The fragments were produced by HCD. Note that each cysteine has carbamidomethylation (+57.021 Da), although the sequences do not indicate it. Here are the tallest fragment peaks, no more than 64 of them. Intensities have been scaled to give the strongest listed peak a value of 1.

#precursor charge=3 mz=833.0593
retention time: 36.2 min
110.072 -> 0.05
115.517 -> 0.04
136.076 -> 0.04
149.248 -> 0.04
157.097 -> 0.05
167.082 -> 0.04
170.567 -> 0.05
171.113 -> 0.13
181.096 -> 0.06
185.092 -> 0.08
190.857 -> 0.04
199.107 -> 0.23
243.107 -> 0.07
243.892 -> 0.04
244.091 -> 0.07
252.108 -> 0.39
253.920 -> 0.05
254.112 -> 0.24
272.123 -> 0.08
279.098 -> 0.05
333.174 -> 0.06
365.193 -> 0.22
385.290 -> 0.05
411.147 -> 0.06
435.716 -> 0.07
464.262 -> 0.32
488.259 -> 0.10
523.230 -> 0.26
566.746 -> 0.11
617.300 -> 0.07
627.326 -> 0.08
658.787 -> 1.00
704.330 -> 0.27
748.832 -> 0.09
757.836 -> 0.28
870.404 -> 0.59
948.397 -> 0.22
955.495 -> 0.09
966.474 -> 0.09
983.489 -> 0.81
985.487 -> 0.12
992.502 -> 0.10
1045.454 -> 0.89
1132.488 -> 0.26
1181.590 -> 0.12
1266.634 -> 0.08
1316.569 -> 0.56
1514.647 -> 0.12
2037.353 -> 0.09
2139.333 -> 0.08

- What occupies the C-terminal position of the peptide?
  Residue: arginine (R).

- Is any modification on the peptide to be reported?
  Negative.

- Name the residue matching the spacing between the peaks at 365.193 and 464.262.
  The interval measures 99.069 and matches valine (V), residue mass 99.068.

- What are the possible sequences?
  * GGHIVYDQLPTPSSPDESENQAR | 99%

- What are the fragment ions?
  110.072 H immonium, 136.076 Y immonium, 157.097 internal PS-28, 167.082 internal PS-18, 171.113 internal PT-28, 181.096 internal PT-18, 185.092 internal PS, 199.107 internal PT, 243.107 internal NQ, 244.091 internal DQ, 252.108 b3, 254.112 internal PSS-18, 272.123 internal PSS, 279.098 internal YD, 365.193 b4, 435.716 b8^2, 464.262 b5, 488.259 y4, 523.230 y9^2, 566.746 y10^2, 617.300 y5, 627.326 b6, 658.787 y12^2, 704.330 y6, 748.832 y14-18^2, 757.836 y14^2, 870.404 b8, 948.397 y8, 955.495 a9, 966.474 b9-17, 983.489 b9, 1045.454 y9, 1132.488 y10, 1181.590 b11, 1316.569 y12, 1514.647 y14